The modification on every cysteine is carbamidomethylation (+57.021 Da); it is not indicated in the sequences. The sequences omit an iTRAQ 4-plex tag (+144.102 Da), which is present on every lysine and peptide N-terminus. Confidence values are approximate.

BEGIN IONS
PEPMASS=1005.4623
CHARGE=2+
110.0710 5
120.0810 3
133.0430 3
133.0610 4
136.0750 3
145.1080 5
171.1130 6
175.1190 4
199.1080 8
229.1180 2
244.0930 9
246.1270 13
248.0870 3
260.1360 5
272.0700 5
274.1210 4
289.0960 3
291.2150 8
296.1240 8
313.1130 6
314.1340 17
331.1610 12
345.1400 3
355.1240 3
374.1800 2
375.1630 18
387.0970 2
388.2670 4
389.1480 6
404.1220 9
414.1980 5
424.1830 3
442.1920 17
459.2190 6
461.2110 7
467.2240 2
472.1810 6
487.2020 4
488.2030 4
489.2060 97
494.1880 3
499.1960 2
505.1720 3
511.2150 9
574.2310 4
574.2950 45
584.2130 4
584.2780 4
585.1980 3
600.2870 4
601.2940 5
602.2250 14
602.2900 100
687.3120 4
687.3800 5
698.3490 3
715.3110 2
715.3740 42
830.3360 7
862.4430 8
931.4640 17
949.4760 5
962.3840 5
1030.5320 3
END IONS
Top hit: DDNIIFSVPTDQCIDN
Reliability: 99%
Modified residues: only the fixed ones; Explained intensity: 81%; Backbone bonds with an ion: 10 of 15; Source protein: Neutrophil gelatinase-associated lipocalin (Lcn2, P11672); Position in protein: 185-200; Protein's organism: Mus musculus; Observed mass: 2008.910 Da; Order not shown by the fragments: P9-I14
Fragment matches:
133.0610 → y(1)
248.0870 → y(2)
962.3840 → y(8)
260.1360 → b(1)
375.1630 → b(2)
489.2060 → b(3)
602.2900 → b(4)
715.3740 → b(5)
862.4430 → b(6)
949.4760 → b(7)
472.1810 → b(3)-NH3
584.2780 → b(4)-H2O
698.3490 → b(5)-NH3
931.4640 → b(7)-H2O
1030.5320 → b(8)-H2O
461.2110 → a(3)
574.2950 → a(4)
687.3800 → a(5)
171.1130 → int. PT-CO
199.1080 → int. PT
229.1180 → int. ID
244.0930 → int. DQ
246.1270 → int. CI-CO
274.1210 → int. CI
289.0960 → int. QC
296.1240 → int. PTD-H2O
314.1340 → int. PTD
345.1400 → int. TDQ
389.1480 → int. CID
404.1220 → int. DQC
442.1920 → int. PTDQ
505.1720 → int. TDQC
602.2250 → int. PTDQC
715.3110 → int. PTDQCI
120.0810 → immonium F
133.0430 → immonium C(cam)
145.1080 → intact tag

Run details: Organism of origin: Mus musculus. Digest: trypsin. The instrument was Q Exactive.